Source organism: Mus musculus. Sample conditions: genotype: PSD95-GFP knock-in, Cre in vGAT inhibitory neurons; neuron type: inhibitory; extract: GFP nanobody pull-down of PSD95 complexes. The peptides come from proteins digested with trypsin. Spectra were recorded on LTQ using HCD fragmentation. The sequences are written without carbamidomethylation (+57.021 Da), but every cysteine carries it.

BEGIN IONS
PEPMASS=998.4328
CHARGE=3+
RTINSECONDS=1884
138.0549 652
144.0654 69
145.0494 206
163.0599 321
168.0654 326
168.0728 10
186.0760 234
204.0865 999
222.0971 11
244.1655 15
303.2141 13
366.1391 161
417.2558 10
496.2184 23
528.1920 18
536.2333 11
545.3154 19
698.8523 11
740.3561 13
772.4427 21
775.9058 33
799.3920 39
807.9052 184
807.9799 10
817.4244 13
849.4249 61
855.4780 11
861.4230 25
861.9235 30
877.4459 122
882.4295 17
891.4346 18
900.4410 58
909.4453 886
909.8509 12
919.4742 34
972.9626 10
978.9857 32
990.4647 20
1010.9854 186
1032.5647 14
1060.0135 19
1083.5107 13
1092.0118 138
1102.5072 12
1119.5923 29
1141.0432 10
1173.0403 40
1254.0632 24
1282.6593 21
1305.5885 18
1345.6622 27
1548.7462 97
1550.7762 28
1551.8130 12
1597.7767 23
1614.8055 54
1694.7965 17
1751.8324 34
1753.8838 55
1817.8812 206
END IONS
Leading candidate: FAN[+1378.4757]YSIM[+15.9949]NLQNRK (confidence 90%)
PTMs: an N-glycan of composition HexNAc2Hex6 on N3 and oxidation on M7
Formula: C122H197N23O61S
Theoretical neutral mass: 2992.2741 Da
Error: +0.8 ppm
Explained intensity: 75%
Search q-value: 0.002
From protein: Glutamate receptor ionotropic, NMDA 1 (Grin1, P35438)
Organism: Mus musculus
Stretches of unproven order: F1-A2, N8-L9, R12-K13
Ions assigned: ox HexNAc fragment at 138.0549; ox HexNAc fragment at 144.0654; ox HexNAc-2H2O at 168.0654; ox HexNAc-H2O at 186.0760; ox HexNAc at 204.0865; y2 at 303.2141; ox HexHexNAc at 366.1391; y3 at 417.2558; b4 at 496.2184; ox Hex2HexNAc at 528.1920; y4 at 545.3154; y11²⁺ at 698.8523; y6 at 772.4427; Y0²⁺ at 807.9052; y7-CH4SO at 855.4780; Y1²⁺ at 909.4453; y7 at 919.4742; Y2²⁺ at 1010.9854; y8 at 1032.5647; Y3²⁺ at 1092.0118; y9 at 1119.5923; Y4²⁺ at 1173.0403; Y5²⁺ at 1254.0632; y10 at 1282.6593; Y0 at 1614.8055; Y1 at 1817.8812